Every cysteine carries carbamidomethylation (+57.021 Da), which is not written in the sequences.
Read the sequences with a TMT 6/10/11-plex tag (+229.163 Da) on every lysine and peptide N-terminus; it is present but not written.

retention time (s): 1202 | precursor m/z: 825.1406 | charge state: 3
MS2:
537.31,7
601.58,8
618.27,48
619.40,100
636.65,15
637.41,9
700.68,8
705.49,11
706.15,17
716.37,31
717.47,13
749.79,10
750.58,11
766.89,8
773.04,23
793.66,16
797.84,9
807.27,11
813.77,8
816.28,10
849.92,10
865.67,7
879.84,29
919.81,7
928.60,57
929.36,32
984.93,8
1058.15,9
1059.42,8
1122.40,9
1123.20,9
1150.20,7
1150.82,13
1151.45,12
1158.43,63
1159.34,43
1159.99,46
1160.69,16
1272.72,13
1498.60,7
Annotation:
ion	m/z
y3	619.40
y4	716.37
y9++	749.79
y10++	928.60
y13++	1058.15
b4	618.27
b10++	879.84
b12++	984.93
b7++ or y6++	601.58
b8++ or y7++	636.65
y7 or b8	1272.72
y4 M+1	717.47
Putative peptide: ESGDKPEAQKPNEK
Probability correct: 99%
PTMs: only the fixed ones
Share of listed intensity explained: 44%
Bonds covered: 6 of 13
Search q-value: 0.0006
Measured neutral mass: 2472.400 Da
Stretches of unproven order: S2-D4, P6-K10, E13-K14

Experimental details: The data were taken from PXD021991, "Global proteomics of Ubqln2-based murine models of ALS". Species in the dataset: Homo sapiens and Mus musculus. Proteolytic enzyme: trypsin. Method used for fragmentation: CID. The fragment scans are low resolution (about ±0.5 m/z).